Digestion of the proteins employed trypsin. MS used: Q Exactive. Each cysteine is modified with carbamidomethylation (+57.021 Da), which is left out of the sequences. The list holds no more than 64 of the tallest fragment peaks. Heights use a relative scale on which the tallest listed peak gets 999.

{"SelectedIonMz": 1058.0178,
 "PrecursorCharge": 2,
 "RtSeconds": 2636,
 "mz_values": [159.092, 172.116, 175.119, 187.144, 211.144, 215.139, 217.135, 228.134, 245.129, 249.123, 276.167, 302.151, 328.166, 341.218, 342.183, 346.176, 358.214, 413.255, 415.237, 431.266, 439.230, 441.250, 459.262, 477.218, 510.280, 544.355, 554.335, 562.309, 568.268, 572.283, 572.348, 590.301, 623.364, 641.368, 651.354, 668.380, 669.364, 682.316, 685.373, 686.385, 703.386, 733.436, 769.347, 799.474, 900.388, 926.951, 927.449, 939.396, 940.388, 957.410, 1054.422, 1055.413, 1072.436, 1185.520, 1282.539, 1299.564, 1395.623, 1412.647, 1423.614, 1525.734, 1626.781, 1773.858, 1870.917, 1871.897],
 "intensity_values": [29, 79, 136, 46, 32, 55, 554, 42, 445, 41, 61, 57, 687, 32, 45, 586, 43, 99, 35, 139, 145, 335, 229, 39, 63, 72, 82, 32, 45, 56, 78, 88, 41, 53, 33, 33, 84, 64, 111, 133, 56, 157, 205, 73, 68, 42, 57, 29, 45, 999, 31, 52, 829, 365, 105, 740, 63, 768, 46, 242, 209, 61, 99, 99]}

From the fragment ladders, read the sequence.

The precursor appears at m/z 1058.0178 with charge 2+; its neutral mass is 2114.021 Da.

y series, read from the C-terminus, beginning at water plus a proton (19.018):
y1 175.119: +156.101 = R
y2 276.167: +101.048 = T
y3 439.230: +163.063 = Y
y4 568.268: +129.038 = E
y5 682.316: +114.048 = N
y6 769.347: +87.031 = S
y7 900.388: +131.041 = M
y8 957.410: +57.022 = G
y9 1072.436: +115.026 = D
y10 1185.520: +113.084 = L/I
y11 1299.564: +114.044 = N
y12 1412.647: +113.083 = L/I
y13 1525.734: +113.087 = L/I
y14 1626.781: +101.047 = T
y15 1773.858: +147.077 = F
y16 1870.917: +97.059 = P
MH+ exceeds the last y ion by 244.11, corresponding to a gap consistent with F + P, or L/I + M

Stepping through the b ions from the N-terminus, beginning from a proton (1.007):
b2 245.129: +244.122 = a gap consistent with F + P, or L/I + M
b3 342.183: +97.054 = P
b5 590.301: +248.118 = a gap consistent with F + T
b6 703.386: +113.085 = L/I

Partial sequence: [244.122]PFTLLNLDGMSNEYTR. L = Leu or Ile.

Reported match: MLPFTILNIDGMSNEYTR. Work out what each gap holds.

Gap 244.122 -> ML (244.125)
Its calculated mass is 2114.018 Da, and the precursor gives 2114.021.

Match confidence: 0.99
What each peak is:
175.12	y1
276.17	y2
439.23	y3
568.27	y4
682.32	y5
769.35	y6
900.39	y7
957.41	y8
1072.44	y9
1185.52	y10
1299.56	y11
1412.65	y12
1525.73	y13
1626.78	y14
1773.86	y15
1870.92	y16
245.13	b2
342.18	b3
590.30	b5
703.39	b6
939.40	y8-H2O
940.39	y8-NH3
1054.42	y9-H2O
1055.41	y9-NH3
1282.54	y11-NH3
1395.62	y12-NH3
926.95	y16-H2O++
927.45	y16-NH3++
685.37	b6-H2O
217.14	a2
562.31	a5
187.14	internal-TI-CO
211.14	internal-LP
215.14	internal-TI
228.13	internal-LN
249.12	internal-FT
328.17	internal-PFT-H2O
341.22	internal-ILN
346.18	internal-PFT
358.21	internal-LPF
459.26	internal-LPFT
572.35	internal-PFTIL
686.39	internal-PFTILN